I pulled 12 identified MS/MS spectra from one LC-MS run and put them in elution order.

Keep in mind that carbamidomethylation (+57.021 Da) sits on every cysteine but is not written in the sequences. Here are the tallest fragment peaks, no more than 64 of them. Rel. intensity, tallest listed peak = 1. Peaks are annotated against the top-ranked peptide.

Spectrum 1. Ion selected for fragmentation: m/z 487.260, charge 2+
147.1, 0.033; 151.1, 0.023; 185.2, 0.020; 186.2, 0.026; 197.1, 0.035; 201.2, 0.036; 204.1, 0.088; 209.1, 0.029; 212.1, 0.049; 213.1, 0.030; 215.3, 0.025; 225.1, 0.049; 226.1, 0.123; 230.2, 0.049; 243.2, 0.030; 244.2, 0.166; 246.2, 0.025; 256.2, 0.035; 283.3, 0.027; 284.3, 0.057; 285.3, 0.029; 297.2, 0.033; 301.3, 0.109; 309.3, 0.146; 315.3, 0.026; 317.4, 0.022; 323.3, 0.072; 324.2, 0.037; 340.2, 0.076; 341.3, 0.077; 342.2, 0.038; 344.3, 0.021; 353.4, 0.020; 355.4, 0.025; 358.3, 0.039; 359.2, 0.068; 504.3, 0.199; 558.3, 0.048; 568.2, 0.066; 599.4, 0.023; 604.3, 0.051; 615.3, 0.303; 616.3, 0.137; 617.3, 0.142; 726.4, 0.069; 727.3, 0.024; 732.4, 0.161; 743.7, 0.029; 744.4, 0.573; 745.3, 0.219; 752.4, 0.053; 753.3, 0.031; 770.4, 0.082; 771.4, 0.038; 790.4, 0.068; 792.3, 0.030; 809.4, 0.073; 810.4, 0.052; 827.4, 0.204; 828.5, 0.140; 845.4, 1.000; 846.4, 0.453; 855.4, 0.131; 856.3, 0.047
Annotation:
147.1  y1
186.2  y2-H2O
204.1  y2
212.1  b2-H2O
230.2  b2
244.2  y4(2+) or b5(2+)
341.3  b3-H2O
359.2  b3
558.3  y5
615.3  y6
616.3  y6 iso1
726.4  y7-H2O
744.4  y7
745.3  y7 iso1
752.4  b7-H2O
770.4  b7
771.4  b7 iso1
809.4  b8-H2O
827.4  b8
828.5  b8 iso1
845.4  y8
846.4  y8 iso1
Assignment: KTEGAPWGK
Confidence in the match: 0.99

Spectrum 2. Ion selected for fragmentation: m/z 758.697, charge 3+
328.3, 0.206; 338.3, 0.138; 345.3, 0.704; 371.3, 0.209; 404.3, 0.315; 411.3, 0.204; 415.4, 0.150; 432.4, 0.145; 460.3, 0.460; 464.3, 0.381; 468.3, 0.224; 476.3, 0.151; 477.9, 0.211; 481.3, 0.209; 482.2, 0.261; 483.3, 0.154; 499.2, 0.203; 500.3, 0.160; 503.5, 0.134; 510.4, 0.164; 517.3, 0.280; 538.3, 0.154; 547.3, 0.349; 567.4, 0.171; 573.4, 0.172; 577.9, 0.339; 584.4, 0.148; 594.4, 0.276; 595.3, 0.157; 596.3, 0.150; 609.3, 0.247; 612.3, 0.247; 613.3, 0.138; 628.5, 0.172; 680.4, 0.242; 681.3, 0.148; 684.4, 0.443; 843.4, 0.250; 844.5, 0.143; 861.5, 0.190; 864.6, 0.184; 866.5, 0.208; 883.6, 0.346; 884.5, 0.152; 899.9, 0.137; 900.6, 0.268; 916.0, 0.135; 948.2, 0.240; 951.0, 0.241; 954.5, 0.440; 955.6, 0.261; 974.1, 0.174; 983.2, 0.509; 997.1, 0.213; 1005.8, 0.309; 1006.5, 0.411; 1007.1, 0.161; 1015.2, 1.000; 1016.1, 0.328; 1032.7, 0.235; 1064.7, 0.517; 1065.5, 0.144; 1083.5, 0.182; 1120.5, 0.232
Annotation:
476.3  y4
477.9  y9(2+)
503.5  b9(2+)
517.3  b4-NH3
547.3  y5
577.9  y11(2+)
684.4  y6
843.4  b7-H2O
844.5  b7-H2O iso1
861.5  b7
864.6  b16(2+)
866.5  y8-NH3
883.6  y8
884.5  y8 iso1
899.9  b17(2+)
954.5  y9
955.6  y9 iso1
1015.2  b19(2+)
1064.7  b20(2+)
1083.5  y10
1120.5  b10
Assignment: EM[+15.9949]TRVEVGSDAEAQAHATEVK
Confidence in the match: 0.99

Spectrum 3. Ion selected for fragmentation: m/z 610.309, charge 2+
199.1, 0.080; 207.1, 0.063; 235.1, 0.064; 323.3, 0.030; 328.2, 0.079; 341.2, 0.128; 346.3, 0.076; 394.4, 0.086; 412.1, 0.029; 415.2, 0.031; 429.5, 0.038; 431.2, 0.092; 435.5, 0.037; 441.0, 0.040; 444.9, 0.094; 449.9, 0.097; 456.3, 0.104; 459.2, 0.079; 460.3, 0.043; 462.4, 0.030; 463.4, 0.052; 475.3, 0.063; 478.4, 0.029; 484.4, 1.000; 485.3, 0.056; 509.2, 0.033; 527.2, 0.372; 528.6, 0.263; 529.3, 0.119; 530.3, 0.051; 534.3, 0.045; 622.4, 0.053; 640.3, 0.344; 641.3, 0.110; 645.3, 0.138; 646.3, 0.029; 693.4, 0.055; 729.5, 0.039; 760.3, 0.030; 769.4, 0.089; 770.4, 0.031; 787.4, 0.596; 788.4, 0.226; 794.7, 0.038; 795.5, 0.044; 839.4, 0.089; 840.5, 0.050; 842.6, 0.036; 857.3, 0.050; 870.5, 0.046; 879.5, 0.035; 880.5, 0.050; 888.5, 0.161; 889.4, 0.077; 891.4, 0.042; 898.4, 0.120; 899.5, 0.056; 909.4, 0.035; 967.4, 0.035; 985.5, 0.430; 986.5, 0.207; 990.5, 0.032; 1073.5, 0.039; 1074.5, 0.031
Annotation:
207.1  a2
235.1  b2
341.2  y3
394.4  y7(2+)
415.2  b4-H2O
444.9  y8(2+)
456.3  y4
484.4  y9-H2O(2+)
509.2  y5-H2O
527.2  y5
529.3  y10(2+)
622.4  y6-H2O
640.3  y6
641.3  y6 iso1
693.4  b6
769.4  y7-H2O
787.4  y7
788.4  y7 iso1
870.5  y8-H2O
879.5  b8
888.5  y8
889.4  y8 iso1
985.5  y9
986.5  y9 iso1
1073.5  b10
1074.5  b10 iso1
Assignment: YAPTFIADGHK
Confidence in the match: 0.99

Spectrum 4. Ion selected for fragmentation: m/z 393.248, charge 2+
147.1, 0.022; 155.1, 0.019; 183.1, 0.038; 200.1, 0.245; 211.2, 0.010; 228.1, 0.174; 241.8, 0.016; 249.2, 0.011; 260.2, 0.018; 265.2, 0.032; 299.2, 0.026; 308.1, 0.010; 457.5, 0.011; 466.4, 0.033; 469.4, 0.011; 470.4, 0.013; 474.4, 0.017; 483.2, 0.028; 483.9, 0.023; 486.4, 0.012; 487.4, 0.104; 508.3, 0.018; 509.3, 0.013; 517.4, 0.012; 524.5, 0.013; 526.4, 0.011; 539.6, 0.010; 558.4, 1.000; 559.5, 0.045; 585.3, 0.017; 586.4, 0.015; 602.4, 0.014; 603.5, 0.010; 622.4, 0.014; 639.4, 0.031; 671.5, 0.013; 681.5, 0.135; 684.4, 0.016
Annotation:
147.1  y1
200.1  a2
228.1  b2
299.2  b3
487.4  y4
558.4  y5
559.5  y5 iso1
639.4  b6
Assignment: NLAQVLK
Confidence in the match: 0.99

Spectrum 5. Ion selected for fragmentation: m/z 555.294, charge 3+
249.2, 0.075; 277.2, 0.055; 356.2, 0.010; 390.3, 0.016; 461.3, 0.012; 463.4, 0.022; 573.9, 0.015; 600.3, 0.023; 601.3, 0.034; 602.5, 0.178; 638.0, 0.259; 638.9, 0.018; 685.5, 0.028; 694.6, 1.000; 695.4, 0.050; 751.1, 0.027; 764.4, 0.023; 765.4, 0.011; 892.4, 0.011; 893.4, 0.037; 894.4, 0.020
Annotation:
249.2  a2
277.2  b2
390.3  b3
461.3  b4
463.4  y13(3+)
601.3  b6-H2O
602.5  y11(2+)
638.0  y12(2+)
685.5  y13-H2O(2+)
694.6  y13(2+)
Assignment: YIIAGTDRPDSNTLK
Confidence in the match: 0.90

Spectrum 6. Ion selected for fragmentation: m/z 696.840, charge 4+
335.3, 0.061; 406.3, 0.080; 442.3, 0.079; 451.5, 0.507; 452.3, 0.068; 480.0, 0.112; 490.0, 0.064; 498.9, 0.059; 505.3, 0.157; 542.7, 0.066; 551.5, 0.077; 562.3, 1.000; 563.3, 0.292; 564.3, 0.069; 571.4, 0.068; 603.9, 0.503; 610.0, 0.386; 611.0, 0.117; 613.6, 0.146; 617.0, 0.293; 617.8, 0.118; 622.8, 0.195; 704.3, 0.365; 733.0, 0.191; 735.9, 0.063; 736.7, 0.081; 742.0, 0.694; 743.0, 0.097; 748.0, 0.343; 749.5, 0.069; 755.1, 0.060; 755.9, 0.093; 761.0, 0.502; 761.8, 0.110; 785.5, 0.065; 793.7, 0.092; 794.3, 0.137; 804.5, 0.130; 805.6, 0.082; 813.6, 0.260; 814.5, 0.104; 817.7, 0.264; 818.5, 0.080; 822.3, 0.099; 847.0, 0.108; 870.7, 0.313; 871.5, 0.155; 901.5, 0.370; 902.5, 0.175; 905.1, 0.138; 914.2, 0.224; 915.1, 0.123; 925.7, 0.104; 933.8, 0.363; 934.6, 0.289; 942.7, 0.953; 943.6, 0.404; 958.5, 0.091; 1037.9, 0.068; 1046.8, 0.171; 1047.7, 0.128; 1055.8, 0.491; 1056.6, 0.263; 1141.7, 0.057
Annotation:
335.3  y3
406.3  y4
451.5  y9(2+)
480.0  y10(2+)
505.3  y5
542.7  b14(3+)
562.3  y6
563.3  y6 iso1
610.0  b11(2+) or b16(3+)
704.3  b19(3+)
742.0  b20(3+)
748.0  b13(2+)
761.0  b21(3+)
804.5  y8
805.6  y8 iso1
813.6  b14(2+)
817.7  b23(3+)
870.7  b15(2+)
901.5  y9
902.5  y9 iso1
905.1  b16-H2O(2+)
914.2  b16(2+)
942.7  b17(2+)
958.5  y10
1055.8  b19(2+)
1141.7  y12-H2O
Assignment: NSTIDREAHGHLYMNSGPEIGVASTK
Confidence in the match: 0.90

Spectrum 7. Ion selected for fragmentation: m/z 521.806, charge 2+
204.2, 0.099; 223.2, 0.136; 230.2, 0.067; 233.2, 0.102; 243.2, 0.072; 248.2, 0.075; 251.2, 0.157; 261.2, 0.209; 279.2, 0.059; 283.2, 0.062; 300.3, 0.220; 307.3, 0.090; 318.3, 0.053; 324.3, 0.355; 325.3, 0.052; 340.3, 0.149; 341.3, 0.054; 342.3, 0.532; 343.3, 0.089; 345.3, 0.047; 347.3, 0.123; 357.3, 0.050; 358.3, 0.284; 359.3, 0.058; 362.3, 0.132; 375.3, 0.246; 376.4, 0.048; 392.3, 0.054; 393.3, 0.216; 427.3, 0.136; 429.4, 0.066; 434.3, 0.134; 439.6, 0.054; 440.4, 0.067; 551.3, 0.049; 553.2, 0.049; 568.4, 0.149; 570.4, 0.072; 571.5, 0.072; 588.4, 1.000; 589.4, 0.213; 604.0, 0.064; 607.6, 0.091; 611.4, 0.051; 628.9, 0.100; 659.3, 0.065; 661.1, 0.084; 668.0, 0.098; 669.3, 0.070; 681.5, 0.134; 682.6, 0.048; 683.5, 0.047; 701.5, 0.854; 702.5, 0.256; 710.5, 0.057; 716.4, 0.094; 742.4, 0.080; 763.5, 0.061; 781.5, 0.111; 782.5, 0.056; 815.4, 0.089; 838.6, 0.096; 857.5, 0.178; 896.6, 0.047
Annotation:
230.2  y2-H2O
248.2  y2
324.3  b3-H2O
342.3  b3
345.3  y3-NH3
362.3  y3
427.3  a4
568.4  b5
570.4  y5-H2O
588.4  y5
589.4  y5 iso1
681.5  b6
682.6  b6 iso1
701.5  y6
702.5  y6 iso1
838.6  y7
896.6  b8
Assignment: GFHILLNTK
Confidence in the match: 0.99

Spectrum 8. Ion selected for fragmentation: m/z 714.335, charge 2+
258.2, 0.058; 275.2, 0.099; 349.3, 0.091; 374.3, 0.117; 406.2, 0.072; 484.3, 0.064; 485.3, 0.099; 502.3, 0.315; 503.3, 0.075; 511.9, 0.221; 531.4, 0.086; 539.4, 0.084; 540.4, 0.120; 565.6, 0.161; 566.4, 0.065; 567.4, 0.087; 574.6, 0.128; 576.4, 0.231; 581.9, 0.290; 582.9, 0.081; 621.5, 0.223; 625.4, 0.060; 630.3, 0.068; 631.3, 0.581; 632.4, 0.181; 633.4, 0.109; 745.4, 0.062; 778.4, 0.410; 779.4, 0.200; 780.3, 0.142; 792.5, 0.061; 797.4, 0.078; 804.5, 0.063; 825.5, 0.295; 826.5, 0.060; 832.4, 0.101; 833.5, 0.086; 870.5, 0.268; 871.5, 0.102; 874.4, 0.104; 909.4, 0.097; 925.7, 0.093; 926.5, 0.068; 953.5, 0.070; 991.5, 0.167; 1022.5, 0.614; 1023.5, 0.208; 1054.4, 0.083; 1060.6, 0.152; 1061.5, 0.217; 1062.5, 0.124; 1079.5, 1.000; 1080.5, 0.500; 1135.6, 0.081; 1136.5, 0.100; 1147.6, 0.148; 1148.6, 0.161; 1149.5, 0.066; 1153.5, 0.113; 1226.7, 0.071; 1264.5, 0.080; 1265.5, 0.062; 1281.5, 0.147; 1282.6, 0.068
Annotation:
258.2  y2-NH3
275.2  y2
374.3  y3
406.2  b4
484.3  y4-H2O
485.3  y4-NH3 or b5-H2O
502.3  y4
511.9  y8(2+)
540.4  y9(2+)
631.3  y5
632.4  y5 iso1
778.4  y6
779.4  y6 iso1
797.4  b7
909.4  b8-NH3
1022.5  y8
1023.5  y8 iso1
1054.4  b9
1061.5  y9-H2O
1079.5  y9
1080.5  y9 iso1
1135.6  b10-H2O
1136.5  b10-NH3
1153.5  b10
1226.7  y10
1264.5  b11-NH3
1265.5  b11-NH3 iso1
1281.5  b11
1282.6  b11 iso1
Assignment: NSM[+15.9949]GPFFEQVQK
Confidence in the match: 0.99

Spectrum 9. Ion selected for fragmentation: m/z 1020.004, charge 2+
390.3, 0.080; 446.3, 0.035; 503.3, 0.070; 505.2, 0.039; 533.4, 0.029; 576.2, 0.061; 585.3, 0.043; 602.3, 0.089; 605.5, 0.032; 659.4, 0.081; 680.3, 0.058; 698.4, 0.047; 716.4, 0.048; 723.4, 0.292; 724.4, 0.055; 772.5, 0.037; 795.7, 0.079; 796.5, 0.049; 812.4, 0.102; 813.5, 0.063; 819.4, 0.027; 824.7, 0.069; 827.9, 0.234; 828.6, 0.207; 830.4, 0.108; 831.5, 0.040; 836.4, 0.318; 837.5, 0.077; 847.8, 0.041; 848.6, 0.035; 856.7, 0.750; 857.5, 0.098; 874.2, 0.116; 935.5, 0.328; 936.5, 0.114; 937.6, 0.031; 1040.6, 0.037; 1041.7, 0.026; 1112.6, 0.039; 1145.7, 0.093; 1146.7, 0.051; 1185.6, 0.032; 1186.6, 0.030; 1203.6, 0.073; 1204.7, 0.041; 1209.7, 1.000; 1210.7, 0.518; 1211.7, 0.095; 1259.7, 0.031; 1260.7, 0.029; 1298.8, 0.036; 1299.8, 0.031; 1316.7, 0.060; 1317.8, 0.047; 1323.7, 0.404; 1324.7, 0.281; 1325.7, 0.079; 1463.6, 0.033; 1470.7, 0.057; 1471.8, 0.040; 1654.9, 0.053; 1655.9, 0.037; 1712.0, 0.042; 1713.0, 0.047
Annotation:
390.3  y4
505.2  y5
576.2  y6
605.5  y11(2+)
698.4  b7-H2O
716.4  b7
723.4  y7
724.4  y7 iso1
812.4  b8-H2O
819.4  y8-NH3
827.9  y15(2+)
830.4  b8
831.5  b8 iso1
836.4  y8
837.5  y8 iso1
856.7  y16(2+)
1040.6  b10
1041.7  b10 iso1
1112.6  y10
1185.6  b11-H2O
1203.6  b11
1204.7  b11 iso1
1209.7  y11
1210.7  y11 iso1
1298.8  b12-H2O
1316.7  b12
1317.8  b12 iso1
1323.7  y12
1324.7  y12 iso1
1470.7  y13
1471.8  y13 iso1
1654.9  y15
1655.9  y15 iso1
1712.0  y16
1713.0  y16 iso1
Assignment: EVVGPSFNPIYIM[+15.9949]ADSGAR
Confidence in the match: 0.99

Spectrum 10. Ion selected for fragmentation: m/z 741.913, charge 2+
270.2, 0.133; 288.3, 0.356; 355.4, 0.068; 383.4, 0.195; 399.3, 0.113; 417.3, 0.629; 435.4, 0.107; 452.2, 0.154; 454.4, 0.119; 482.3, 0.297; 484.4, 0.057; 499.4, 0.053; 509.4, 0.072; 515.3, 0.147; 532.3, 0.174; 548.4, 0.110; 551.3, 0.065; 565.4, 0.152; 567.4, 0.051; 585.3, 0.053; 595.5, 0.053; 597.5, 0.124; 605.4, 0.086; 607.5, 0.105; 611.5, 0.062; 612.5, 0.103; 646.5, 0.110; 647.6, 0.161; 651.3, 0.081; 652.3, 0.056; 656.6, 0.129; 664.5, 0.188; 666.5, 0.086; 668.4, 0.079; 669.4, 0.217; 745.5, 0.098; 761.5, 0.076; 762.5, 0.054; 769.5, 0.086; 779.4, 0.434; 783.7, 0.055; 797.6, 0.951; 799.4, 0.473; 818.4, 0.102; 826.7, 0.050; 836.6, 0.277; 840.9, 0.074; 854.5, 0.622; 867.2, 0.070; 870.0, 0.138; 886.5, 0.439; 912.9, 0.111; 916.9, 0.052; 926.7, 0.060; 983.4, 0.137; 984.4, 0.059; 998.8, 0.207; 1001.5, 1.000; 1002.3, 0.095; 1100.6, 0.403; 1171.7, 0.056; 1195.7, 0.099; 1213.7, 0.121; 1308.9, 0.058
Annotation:
270.2  b3
288.3  y2
355.4  a4
383.4  b4
399.3  y3-H2O
417.3  y3
454.4  a5
482.3  b5
515.3  y4-NH3
532.3  y4
597.5  b6
607.5  y11(2+)
611.5  y5-H2O
666.5  b7-H2O
668.4  y6-H2O
669.4  y6-NH3
769.5  a8
779.4  b8-H2O
797.6  b8
799.4  y7
836.6  b9-H2O
854.5  b9
886.5  y8
1001.5  y9
1002.3  y9 iso1
1100.6  y10
1195.7  b12
1213.7  y11
1308.9  b13
Assignment: GLVLVDSIGPDELR
Confidence in the match: 0.99

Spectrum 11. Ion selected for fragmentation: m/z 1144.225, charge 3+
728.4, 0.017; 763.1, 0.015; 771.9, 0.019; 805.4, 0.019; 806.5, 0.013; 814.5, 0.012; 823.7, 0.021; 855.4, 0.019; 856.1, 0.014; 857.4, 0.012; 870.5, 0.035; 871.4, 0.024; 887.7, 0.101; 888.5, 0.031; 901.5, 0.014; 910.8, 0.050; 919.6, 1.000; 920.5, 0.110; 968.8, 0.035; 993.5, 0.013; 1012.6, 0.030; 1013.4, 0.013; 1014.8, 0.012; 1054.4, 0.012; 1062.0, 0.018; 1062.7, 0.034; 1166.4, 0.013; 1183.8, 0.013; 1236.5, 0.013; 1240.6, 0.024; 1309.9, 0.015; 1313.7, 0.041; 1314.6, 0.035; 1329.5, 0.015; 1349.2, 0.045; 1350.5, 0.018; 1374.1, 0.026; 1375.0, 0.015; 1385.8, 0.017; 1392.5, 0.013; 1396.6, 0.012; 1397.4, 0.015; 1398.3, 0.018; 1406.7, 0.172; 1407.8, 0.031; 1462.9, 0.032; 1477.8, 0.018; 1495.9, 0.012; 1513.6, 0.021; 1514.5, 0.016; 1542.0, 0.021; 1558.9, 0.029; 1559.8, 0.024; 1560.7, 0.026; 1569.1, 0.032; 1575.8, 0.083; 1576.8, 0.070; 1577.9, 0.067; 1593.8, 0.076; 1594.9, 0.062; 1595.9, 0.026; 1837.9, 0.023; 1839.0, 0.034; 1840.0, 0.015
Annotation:
870.5  y6
871.4  y6 iso1
919.6  y15(2+)
1012.6  y17(2+)
1313.7  y22(2+)
1349.2  y23(2+)
1462.9  y25(2+)
1513.6  y26(2+)
1575.8  b14-H2O
1593.8  b14
1594.9  b14 iso1
1837.9  y15
Assignment: YIETINAFNNQVSVPPTSWTNAIM[+15.9949]YHFEK
Confidence in the match: 0.90

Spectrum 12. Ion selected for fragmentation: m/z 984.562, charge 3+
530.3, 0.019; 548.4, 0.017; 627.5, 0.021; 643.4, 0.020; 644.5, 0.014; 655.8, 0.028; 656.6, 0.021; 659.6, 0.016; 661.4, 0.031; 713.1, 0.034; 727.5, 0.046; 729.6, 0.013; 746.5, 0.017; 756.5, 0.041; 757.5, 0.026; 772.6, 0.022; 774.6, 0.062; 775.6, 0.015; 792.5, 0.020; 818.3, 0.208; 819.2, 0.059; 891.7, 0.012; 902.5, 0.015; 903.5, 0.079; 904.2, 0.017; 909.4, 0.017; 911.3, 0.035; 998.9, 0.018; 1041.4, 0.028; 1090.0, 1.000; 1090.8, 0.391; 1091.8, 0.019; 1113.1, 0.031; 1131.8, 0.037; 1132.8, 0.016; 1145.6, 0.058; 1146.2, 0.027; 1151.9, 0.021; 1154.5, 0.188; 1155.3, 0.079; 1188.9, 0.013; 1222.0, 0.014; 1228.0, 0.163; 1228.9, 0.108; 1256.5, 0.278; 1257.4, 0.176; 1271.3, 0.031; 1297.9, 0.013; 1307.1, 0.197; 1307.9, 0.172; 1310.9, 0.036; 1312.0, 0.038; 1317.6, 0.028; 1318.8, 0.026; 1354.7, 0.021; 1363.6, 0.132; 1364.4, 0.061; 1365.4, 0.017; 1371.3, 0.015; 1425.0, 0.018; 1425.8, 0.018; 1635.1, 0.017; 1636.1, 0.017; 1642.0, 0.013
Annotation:
627.5  b6-H2O
713.1  y12(2+)
756.5  b7-H2O
757.5  b7-H2O iso1
772.6  y6
774.6  b7
775.6  b7 iso1
818.3  y14(2+)
911.3  y16(2+)
1041.4  y18(2+)
1090.0  y19(2+)
1131.8  b10
1132.8  b10 iso1
1154.5  y20(2+)
1228.0  y21(2+)
1256.5  y22(2+)
1307.1  y23(2+)
1310.9  y11
1317.6  b12
1318.8  b12 iso1
1363.6  y24(2+)
1635.1  y14
1636.1  y14 iso1
1642.0  b15
Assignment: ILLTGFEPFLGEPINPSQILLENIKR
Confidence in the match: 0.99

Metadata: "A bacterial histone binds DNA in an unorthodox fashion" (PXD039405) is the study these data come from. The study tests whether the histone-fold protein Bd0055 is an abundant chromatin component in the predatory bacterium Bdellovibrio bacteriovorus. Label-free proteomics was done on whole cell extracts of attack-phase cells and on sucrose-gradient fractions (soluble top fraction versus nucleoid fraction) to measure protein abundance and nucleoid enrichment. This deposit holds whole cell extract runs and top-fraction runs, each in duplicate. Recorded for this sample: organism: Bdellovibrio bacteriovorus; material: cells; extract: sucrose gradient top fraction (soluble cytosolic proteins); method: LTQ Orbitrap Velos, CID, 120 min stepped gradient. Digestion enzyme: trypsin. Spectra were acquired by CID fragmentation. Fragment m/z values are accurate only to about 0.5.